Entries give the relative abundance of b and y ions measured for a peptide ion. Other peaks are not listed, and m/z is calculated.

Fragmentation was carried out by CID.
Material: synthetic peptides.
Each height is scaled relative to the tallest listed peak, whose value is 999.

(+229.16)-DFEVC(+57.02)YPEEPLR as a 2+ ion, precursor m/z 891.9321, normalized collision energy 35
288.203(10) = y2
345.197(360) = b1
385.256(639) = y3
492.266(220) = b2
514.298(699) = y4
621.308(999) = b3
643.341(30) = y5
719.837(50) = y11++
720.377(569) = b4
740.394(719) = y6
880.407(400) = b5
903.457(290) = y7
1043.471(899) = b6
1063.488(629) = y8
1140.523(30) = b7
1162.556(739) = y9
1269.566(709) = b8
1291.599(270) = y10
1398.609(699) = b9
1438.667(490) = y11
1495.661(20) = b10
1608.745(170) = b11

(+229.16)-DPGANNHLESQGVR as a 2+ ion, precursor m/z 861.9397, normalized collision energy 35
331.209(10) = y3
345.197(549) = b1
442.250(20) = b2
459.267(20) = y4
468.230(20) = b7++
499.271(20) = b3
524.772(20) = b8++
546.299(240) = y5
570.308(30) = b4
589.294(40) = b9++
612.808(20) = y11++
632.810(20) = b10++
641.318(30) = y12++
675.342(90) = y6
684.351(50) = b5
689.845(759) = y13++
696.839(20) = b11++
725.350(70) = b12++
774.884(50) = b13++
788.426(100) = y7
798.394(110) = b6
925.485(100) = y8
935.453(60) = b7
1039.528(70) = y9
1048.537(40) = b8
1153.571(70) = y10
1177.580(140) = b9
1224.608(30) = y11
1281.629(30) = y12
1378.682(999) = y13
1548.760(40) = b13

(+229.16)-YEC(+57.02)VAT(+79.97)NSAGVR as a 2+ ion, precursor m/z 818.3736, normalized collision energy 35
274.187(20) = y2
331.209(60) = y3
393.234(90) = b1
402.246(80) = y4
489.278(150) = y5
522.276(230) = b2
557.739(30) = y10++
603.321(999) = y6
682.307(120) = b3
781.375(190) = b4
784.335(60) = y7
852.412(140) = b5
855.372(30) = y8
954.440(40) = y9
1033.426(10) = b6
1114.471(30) = y10
1147.469(30) = b7
1234.501(30) = b8
1243.514(20) = y11
1305.538(20) = b9
1362.560(50) = b10
1461.628(130) = b11

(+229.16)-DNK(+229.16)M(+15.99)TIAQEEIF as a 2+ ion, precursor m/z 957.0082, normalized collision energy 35
345.197(60) = b1
459.240(10) = b2
589.336(60) = b6++
624.855(50) = b7++
688.884(120) = b8++
736.351(20) = y6
753.405(210) = b9++
816.498(30) = b3
817.927(999) = b10++
874.469(480) = b11++
1064.581(10) = b5
1177.665(70) = b6
1248.702(50) = b7
1376.761(10) = b8
1505.803(20) = b9
1568.819(30) = y11

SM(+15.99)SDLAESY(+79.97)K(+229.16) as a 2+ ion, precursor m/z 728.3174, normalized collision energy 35
235.075(50) = b2
322.107(30) = b3
376.276(280) = y1
437.134(150) = b4
453.712(20) = y5++
510.254(20) = y6++
550.218(210) = b5
567.768(20) = y7++
611.284(130) = y8++
619.305(330) = y2
621.255(300) = b6
684.801(110) = y9++
706.337(999) = y3
750.297(210) = b7
835.380(250) = y4
837.329(120) = b8
906.417(839) = y5
1019.501(210) = y6
1080.359(70) = b9
1134.528(90) = y7
1221.560(160) = y8

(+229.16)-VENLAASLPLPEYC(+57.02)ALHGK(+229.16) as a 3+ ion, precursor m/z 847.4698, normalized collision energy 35
285.682(40) = y3++
329.239(30) = b1
342.224(10) = y4++
376.276(110) = y1
377.742(40) = y5++
433.297(440) = y2
458.281(120) = b2
539.289(150) = y7++
570.356(509) = y3
572.324(190) = b3
603.811(20) = y8++
652.337(999) = y9++
683.440(190) = y4
685.408(290) = b4
708.879(20) = y10++
754.477(150) = y5
756.445(230) = b5
757.405(759) = y11++
813.947(130) = y12++
827.482(230) = b6
857.463(10) = y13++
892.982(90) = y14++
914.508(450) = y6
928.501(60) = y15++
985.043(20) = y16++
1027.599(460) = b8
1042.064(30) = y17++
1054.556(210) = b17++
1077.571(80) = y7
1083.067(70) = b18++
1106.585(30) = y18++
1124.651(30) = b9
1206.614(30) = y8
1237.735(470) = b10
1303.667(450) = y9
1416.751(30) = y10
1463.831(40) = b12
1513.803(190) = y11
1626.894(20) = b13
1857.962(10) = b15
1971.046(30) = b16

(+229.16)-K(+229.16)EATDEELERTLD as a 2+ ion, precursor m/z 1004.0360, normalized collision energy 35
504.278(150) = y4
560.262(30) = y9++
566.816(50) = b6++
587.428(270) = b1
631.337(120) = b7++
633.320(40) = y5
687.879(120) = b8++
710.826(40) = y12++
716.471(250) = b2
746.404(180) = y6
752.401(150) = b9++
787.508(130) = b3
830.451(350) = b10++
875.447(150) = y7
880.975(230) = b11++
888.555(240) = b4
937.517(999) = b12++
1119.516(70) = y9
1132.625(130) = b6
1220.564(50) = y10
1261.668(180) = b7
1291.601(150) = y11
1374.752(40) = b8
1420.644(70) = y12
1503.794(180) = b9

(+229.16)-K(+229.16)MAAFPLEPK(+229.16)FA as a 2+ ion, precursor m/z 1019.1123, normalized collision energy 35
587.428(240) = b1
589.345(10) = y8++
594.381(40) = y3
609.378(10) = b7++
673.899(40) = b8++
691.434(999) = y4
718.469(150) = b2
789.506(200) = b3
820.477(80) = y5
860.543(370) = b4
901.054(450) = b10++
933.561(40) = y6
974.589(320) = b11++
1007.611(180) = b5
1030.613(320) = y7
1104.664(20) = b6
1177.682(130) = y8
1217.748(110) = b7
1248.719(70) = y9
1319.756(120) = y10
1346.791(559) = b8
1450.797(90) = y11

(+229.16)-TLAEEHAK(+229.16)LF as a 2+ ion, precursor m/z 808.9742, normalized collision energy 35
331.218(80) = b1
444.302(110) = b2
455.745(10) = b6++
487.287(20) = y6++
491.264(10) = b7++
515.339(140) = b3
551.808(10) = y7++
587.327(30) = y8++
636.428(180) = y3
643.869(140) = y9++
644.382(340) = b4
669.893(739) = b8++
707.465(200) = y4
726.435(999) = b9++
773.424(320) = b5
844.524(250) = y5
910.483(150) = b6
973.567(170) = y6
981.520(130) = b7
1102.609(130) = y7
1173.646(140) = y8
1286.731(100) = y9

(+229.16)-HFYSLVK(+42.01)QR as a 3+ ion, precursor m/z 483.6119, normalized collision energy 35
152.092(340) = y2++
175.119(170) = y1
184.118(10) = b1++
237.145(50) = y3++
257.652(70) = b2++
286.679(270) = y4++
303.178(280) = y2
339.184(529) = b3++
343.221(180) = y5++
367.229(330) = b1
382.700(709) = b4++
386.737(130) = y6++
439.242(430) = b5++
468.269(210) = y7++
473.283(869) = y3
514.298(490) = b2
541.803(170) = y8++
572.352(999) = y4
573.829(400) = b7++
637.858(240) = b8++
677.361(190) = b3
685.436(240) = y5
764.393(190) = b4
772.468(490) = y6
877.477(120) = b5
935.531(20) = y7
976.545(30) = b6

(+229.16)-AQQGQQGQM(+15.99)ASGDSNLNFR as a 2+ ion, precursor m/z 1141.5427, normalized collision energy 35
742.405(83) = b5
750.389(999) = y6
870.463(166) = b6
922.438(83) = y8
1009.470(166) = y9
1055.543(166) = b8
1080.507(166) = y10
1412.622(83) = y13
1532.696(583) = b13

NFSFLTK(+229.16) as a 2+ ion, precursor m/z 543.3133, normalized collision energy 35
262.119(340) = b2
349.151(260) = b3
376.276(629) = y1
412.758(60) = y5++
477.323(999) = y2
486.292(120) = y6++
496.219(110) = b4
590.407(599) = y3
609.303(450) = b5
710.351(260) = b6
737.476(659) = y4
824.508(490) = y5

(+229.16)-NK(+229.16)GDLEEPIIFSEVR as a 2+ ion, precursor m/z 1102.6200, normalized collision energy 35
344.213(13) = b1
490.262(40) = y4
622.848(67) = b7++
637.330(80) = y5
666.364(27) = y11++
671.374(133) = b8++
701.471(93) = b2
723.877(13) = y12++
727.916(107) = b9++
750.414(93) = y6
758.492(67) = b3
784.458(107) = b10++
857.993(107) = b11++
863.499(40) = y7
873.519(999) = b4
901.509(67) = b12++
931.017(266) = y14++
960.551(719) = y8
966.030(80) = b13++
986.604(133) = b5
1015.564(200) = b14++
1089.594(107) = y9
1115.646(240) = b6
1218.636(80) = y10
1244.689(480) = b7
1331.721(786) = y11
1341.741(40) = b8
1446.747(40) = y12
1454.826(93) = b9
1503.769(160) = y13
1567.910(173) = b10
1714.978(107) = b11
1802.010(40) = b12
1861.027(53) = y14
1931.053(173) = b13

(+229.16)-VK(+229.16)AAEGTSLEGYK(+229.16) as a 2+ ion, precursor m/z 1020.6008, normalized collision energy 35
329.239(53) = b1
376.276(605) = y1
539.339(131) = y2
542.298(26) = y8++
596.361(710) = y3
601.861(105) = b8++
606.819(53) = y9++
658.403(263) = b9++
677.856(105) = y11++
686.497(368) = b2
722.924(263) = b10++
725.403(237) = y4
751.435(53) = b11++
757.534(394) = b3
828.571(368) = b4
838.487(131) = y5
856.485(342) = y12++
925.519(105) = y6
957.613(999) = b5
1083.588(762) = y8
1202.714(131) = b8
1212.631(263) = y9
1283.668(315) = y10
1315.799(105) = b9
1354.705(394) = y11
1444.841(868) = b10
1501.863(79) = b11
1664.926(315) = b12
1711.963(237) = y12